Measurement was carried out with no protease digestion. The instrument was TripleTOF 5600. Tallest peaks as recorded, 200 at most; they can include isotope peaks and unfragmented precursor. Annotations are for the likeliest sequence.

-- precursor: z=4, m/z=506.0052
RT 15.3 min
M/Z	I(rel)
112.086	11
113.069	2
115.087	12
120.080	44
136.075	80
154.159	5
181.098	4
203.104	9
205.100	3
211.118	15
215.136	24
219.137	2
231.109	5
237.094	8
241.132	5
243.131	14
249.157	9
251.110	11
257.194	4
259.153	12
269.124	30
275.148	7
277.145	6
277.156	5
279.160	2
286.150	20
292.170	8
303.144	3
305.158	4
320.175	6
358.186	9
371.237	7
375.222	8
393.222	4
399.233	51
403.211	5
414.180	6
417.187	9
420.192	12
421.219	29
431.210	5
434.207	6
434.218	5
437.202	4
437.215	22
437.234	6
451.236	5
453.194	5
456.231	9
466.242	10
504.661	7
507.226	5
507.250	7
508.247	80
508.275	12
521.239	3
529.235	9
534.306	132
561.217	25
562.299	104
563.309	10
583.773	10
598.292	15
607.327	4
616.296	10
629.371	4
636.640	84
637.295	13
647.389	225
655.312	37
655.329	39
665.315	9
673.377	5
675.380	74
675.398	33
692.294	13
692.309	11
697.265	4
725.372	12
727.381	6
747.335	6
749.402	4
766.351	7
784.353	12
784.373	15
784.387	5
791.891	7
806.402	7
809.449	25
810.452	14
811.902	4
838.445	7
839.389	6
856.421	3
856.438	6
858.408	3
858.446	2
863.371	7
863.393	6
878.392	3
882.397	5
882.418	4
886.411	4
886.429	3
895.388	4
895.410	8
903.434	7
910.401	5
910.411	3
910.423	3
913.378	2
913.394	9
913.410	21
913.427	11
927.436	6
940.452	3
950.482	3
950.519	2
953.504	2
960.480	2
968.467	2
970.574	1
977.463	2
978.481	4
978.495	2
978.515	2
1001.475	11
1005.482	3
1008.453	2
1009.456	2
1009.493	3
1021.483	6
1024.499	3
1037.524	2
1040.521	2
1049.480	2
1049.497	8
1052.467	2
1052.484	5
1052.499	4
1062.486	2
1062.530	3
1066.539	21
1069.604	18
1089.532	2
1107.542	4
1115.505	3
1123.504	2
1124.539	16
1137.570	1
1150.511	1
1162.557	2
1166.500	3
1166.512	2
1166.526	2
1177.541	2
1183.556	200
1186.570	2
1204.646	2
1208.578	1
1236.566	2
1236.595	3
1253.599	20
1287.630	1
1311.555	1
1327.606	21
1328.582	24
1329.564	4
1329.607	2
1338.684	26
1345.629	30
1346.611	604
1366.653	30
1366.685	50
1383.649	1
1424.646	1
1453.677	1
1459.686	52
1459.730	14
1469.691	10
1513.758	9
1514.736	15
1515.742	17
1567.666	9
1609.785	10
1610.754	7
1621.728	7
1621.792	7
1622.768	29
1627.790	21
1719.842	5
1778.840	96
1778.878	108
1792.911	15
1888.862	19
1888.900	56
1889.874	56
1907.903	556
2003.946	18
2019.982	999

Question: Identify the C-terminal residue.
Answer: D, aspartate.

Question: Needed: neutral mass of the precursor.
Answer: (m/z − 1.00728) × 4 = 2019.992 Da.

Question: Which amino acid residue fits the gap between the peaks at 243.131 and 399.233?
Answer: Delta = 156.102; match: arginine (R) (residue mass 156.101).

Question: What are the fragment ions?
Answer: 437.22 y(3) +RFD | 508.25 y(4) +A | 655.31 y(5) +F | 784.35 y(6) +E | 913.41 y(7) +E | 1183.56 y(9) +NR | 1346.61 y(10) +Y | 1459.69 y(11) +I | 1622.77 y(12) +Y | 811.90 y(12)(2+) | 1778.88 y(13) +R | 1907.90 y(14) +E | 636.64 y(14)(3+) | 243.13 b(2) +LE | 399.23 b(3) +R | 562.30 b(4) +Y | 675.38 b(5) +I | 838.45 b(6) +Y | 1366.69 b(10) | 456.23 b(10)(3+) | 1513.76 b(11) +F | 420.19 y(3)-NH3 | 637.30 y(5)-H2O | 766.35 y(6)-H2O | 895.39 y(7)-H2O | 1052.48 y(8)-NH3 | 1166.53 y(9)-NH3 | 583.77 y(9)-NH3(2+) | 1328.58 y(10)-H2O | 1329.56 y(10)-NH3 | 665.32 y(10)-NH3(2+) | 1889.87 y(14)-H2O | 784.37 b(12)-NH3(2+) | 215.14 a(2) | 371.24 a(3) | 534.31 a(4) | 647.39 a(5) | 810.45 a(6) | 1338.68 a(10) | 249.16 internal YI-CO | 277.16 internal YI | 286.15 internal ER | 320.18 internal RY | 434.22 internal YNR | 529.24 internal NREE | 112.09 imm R-NH3 | 120.08 imm F | 136.08 imm Y | 563.31 b(4) iso1 | 1329.61 y(10)-H2O iso1

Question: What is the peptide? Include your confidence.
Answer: LERYIYNREEFARFD
ID confidence: 99%

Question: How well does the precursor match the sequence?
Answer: The m/z calculates to 506.0023, so the error is +5.6 ppm.

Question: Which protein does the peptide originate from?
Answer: HLA class II histocompatibility antigen, DP beta 1 chain (HLA-DPB1, P04440), residues 54 to 68.

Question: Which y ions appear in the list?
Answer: y3, y4, y5, y6, y7, y9, y10, y11, y12, y13 and y14.

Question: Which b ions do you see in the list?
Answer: b2, b3, b4, b5, b6, b10 and b11.